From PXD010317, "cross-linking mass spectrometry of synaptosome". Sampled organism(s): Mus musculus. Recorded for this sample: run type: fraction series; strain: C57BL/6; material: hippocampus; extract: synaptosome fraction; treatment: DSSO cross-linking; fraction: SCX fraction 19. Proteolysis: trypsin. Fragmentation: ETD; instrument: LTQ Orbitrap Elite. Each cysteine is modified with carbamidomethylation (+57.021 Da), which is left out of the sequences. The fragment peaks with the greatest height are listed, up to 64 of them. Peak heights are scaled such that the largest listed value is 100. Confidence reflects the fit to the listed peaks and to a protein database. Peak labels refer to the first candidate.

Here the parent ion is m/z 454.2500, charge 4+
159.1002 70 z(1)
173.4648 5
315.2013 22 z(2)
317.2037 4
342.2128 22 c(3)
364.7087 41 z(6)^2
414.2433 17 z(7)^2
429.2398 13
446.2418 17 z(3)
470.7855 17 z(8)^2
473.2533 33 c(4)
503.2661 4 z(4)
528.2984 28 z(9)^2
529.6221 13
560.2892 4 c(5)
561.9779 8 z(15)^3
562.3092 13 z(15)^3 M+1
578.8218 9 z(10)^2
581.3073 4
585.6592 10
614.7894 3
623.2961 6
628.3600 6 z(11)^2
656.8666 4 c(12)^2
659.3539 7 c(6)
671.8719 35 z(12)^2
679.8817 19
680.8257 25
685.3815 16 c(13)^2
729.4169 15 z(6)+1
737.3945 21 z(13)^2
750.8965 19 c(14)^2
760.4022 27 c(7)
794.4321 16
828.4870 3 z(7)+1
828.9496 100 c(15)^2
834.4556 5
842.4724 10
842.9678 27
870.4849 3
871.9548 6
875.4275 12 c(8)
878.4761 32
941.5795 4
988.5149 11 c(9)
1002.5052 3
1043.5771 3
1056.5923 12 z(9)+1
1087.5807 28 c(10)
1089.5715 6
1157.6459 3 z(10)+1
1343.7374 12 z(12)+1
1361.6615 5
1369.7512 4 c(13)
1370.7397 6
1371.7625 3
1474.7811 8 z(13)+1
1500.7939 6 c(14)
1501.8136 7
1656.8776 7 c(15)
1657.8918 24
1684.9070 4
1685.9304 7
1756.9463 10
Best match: NLPMSVTDIVKPGMRR
Assignment confidence: confident, 99%
Elemental formula: C77H136N24O22S2
Monoisotopic mass: 1812.9702 Da
Share of listed intensity explained: 70%
Backbone bonds with an ion: 13 of 15
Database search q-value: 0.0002
From protein: DnaJ homolog subfamily B member 4 (Dnajb4, Q9D832)
Position in protein: 276-291
Species: Mus musculus
Neutral mass: 1812.971 Da